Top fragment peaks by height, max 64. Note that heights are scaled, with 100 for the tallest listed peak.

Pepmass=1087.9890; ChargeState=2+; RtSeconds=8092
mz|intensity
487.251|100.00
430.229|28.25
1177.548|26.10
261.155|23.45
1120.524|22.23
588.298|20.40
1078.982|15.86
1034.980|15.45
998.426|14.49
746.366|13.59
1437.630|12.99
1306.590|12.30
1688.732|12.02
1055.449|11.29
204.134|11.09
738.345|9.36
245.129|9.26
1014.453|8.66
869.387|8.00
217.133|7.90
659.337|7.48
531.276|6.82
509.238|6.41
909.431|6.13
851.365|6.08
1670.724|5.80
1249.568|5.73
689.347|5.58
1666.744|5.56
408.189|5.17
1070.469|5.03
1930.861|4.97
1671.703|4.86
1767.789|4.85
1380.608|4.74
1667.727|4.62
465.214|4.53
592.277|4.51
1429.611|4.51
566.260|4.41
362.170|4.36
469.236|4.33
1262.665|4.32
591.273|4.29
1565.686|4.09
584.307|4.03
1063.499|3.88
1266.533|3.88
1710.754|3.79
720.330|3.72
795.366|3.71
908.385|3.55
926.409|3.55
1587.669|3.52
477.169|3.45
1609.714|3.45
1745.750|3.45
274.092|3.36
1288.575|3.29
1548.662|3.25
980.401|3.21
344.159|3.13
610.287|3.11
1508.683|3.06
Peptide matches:
- FPYTTQMEGPNYSATPEGK(cam) (uncertain, 55%)
- FPYTTQMEGPNYSATPE(cam)GK (outside chance, 20%)
Observed mass: 2173.963 Da
Assigned peaks for the first candidate: 204.134 (y1+), 217.133 (a2+), 245.129 (b2+), 261.155 (y2+), 344.159 (internal PYT-H2O), 362.170 (internal PYT), 408.189 (b3+), 469.236 (y4-H2O+), 487.251 (y4+), 509.238 (b4+), 588.298 (y5+), 591.273 (internal PYTTQ), 592.277 (b5-H2O+), 610.287 (b5+), 659.337 (y6+), 720.330 (b6-H2O+), 738.345 (b6+), 746.366 (y7+), 869.387 (b7+), 909.431 (y8+), 998.426 (b8+), 1014.453 (y18++), 1055.449 (b9+), 1078.982 (parent-H2O++), 1120.524 (y10+), 1177.548 (y11+), 1266.533 (b11+), 1288.575 (y12-H2O+), 1306.590 (y12+), 1429.611 (b12+), 1437.630 (y13+), 1548.662 (y14-NH3+), 1565.686 (y14+), 1587.669 (b14+), 1666.744 (y15+), 1670.724 (b15-H2O+), 1671.703 (b15-NH3+), 1688.732 (b15+), 1767.789 (y16+), 1930.861 (y17+)

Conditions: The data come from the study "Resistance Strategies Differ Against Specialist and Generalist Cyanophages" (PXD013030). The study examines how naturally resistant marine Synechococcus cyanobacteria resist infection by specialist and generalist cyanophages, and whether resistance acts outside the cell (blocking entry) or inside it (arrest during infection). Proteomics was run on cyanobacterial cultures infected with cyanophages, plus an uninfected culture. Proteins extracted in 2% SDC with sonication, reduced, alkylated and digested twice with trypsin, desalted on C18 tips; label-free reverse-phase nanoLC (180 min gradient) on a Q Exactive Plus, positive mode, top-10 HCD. Conditions of this sample: organism: Synechococcus; treatment: cyanophage infection. Protein cleavage by trypsin. Spectra were acquired by HCD fragmentation.